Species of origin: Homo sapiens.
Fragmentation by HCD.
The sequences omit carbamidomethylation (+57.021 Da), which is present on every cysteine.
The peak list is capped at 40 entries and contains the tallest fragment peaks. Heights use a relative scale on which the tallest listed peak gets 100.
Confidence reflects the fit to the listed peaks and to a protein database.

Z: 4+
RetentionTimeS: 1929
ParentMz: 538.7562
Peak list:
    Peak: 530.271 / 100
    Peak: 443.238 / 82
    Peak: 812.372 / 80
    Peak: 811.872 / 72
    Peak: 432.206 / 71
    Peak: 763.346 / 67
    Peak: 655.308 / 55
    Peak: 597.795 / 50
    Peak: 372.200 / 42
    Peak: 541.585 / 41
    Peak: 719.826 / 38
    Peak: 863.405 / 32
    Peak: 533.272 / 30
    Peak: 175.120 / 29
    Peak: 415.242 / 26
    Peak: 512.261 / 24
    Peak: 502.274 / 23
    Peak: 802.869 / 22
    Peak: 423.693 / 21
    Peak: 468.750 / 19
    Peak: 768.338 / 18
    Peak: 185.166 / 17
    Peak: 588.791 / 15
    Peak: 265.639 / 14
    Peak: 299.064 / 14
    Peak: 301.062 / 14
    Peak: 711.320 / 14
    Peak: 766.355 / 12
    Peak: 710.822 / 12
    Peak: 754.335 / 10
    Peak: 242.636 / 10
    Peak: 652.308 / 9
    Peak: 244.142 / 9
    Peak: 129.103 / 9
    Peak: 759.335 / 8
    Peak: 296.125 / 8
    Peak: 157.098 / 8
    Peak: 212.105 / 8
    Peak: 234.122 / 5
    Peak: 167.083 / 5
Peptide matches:
  RSQASPSEDEETFELRDR	0.99
Modified residues: none
Elemental formula: C87H138N28O36
Cleavages seen: 11 of 17
Protein match: BTB/POZ domain-containing adapter for CUL3-mediated RhoA degradation protein 2 (TNFAIP1, Q13829)
Fragment assignments: 530.271 -> b5, 443.238 -> b4, 812.372 -> y13^2 iso1, 811.872 -> y13^2, 763.346 -> y12^2, 655.308 -> y10^2, 597.795 -> y9^2, 372.200 -> b3, 541.585 -> y13^3, 719.826 -> y11^2, 533.272 -> y8^2, 175.120 -> y1, 415.242 -> a4, 512.261 -> b5-18, 502.274 -> a5, 802.869 -> y13-18^2, 468.750 -> y7^2, 588.791 -> y9-18^2, 265.639 -> b5^2, 711.320 -> y11-17^2, 710.822 -> y11-18^2, 754.335 -> y12-18^2, 244.142 -> b2